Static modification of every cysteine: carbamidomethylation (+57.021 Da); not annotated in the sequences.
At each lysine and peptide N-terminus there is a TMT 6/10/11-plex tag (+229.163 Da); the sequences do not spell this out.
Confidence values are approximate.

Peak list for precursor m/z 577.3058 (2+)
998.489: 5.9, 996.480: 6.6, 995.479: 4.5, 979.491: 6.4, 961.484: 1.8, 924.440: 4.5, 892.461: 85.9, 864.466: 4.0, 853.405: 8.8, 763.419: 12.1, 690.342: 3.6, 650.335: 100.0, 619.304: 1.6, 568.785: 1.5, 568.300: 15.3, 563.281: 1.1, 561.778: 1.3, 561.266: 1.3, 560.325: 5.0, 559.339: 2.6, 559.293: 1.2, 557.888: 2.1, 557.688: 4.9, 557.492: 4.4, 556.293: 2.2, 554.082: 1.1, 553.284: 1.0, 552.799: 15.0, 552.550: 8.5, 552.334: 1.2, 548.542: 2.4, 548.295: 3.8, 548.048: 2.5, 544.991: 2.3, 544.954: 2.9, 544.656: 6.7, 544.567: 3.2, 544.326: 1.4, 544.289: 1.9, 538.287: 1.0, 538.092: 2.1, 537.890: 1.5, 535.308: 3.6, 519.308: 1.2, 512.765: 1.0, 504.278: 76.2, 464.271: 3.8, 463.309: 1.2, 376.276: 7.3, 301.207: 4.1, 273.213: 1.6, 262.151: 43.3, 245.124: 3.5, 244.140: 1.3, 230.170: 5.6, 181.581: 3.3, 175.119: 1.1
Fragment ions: [(175.119, "y1"), (230.170, "cleaved tag"), (244.140, "y2-H2O"), (245.124, "y2-NH3"), (262.151, "y2"), (273.213, "a1"), (301.207, "b1"), (464.271, "b2"), (504.278, "y4"), (535.308, "b3"), (568.300, "prec-H2O(2+)"), (619.304, "y5"), (650.335, "b4"), (690.342, "y6"), (763.419, "b5"), (853.405, "y7"), (864.466, "a6"), (892.461, "b6"), (961.484, "b7-H2O"), (979.491, "b7")]
Likeliest peptide: AYADIESR
Confidence in the match: 0.99
Chemical formula: C47[13C]4H81N12[15N]O17
Precursor mass error: -0.6 ppm
Share of listed intensity explained: 76%
Bond coverage: 7 of 7
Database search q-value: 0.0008
From protein: Nucleoside transporter 1 (NT1, Q8IDM6)
Protein's organism: Plasmodium falciparum
Measured neutral mass: 1152.597 Da
Stretches of unproven order: none

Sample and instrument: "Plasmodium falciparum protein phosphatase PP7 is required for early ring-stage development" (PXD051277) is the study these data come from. The sample material stems from Plasmodium falciparum 3D7. Sample conditions: strain: 3D7 DiCre PP7-HA:loxP; material: schizonts (saponin-lysed parasite pellet); medium: RPMI 1640 with Albumax II in human erythrocytes; extract: SMOAC phosphopeptide enrichment, basic reversed-phase fractionation; tmt channels: vehicle (DMSO) vs rapamycin-induced PP7 disruption, 5 each; fraction: fraction 4. Protease: trypsin. Recorded with CID fragmentation (instrument: Orbitrap Eclipse).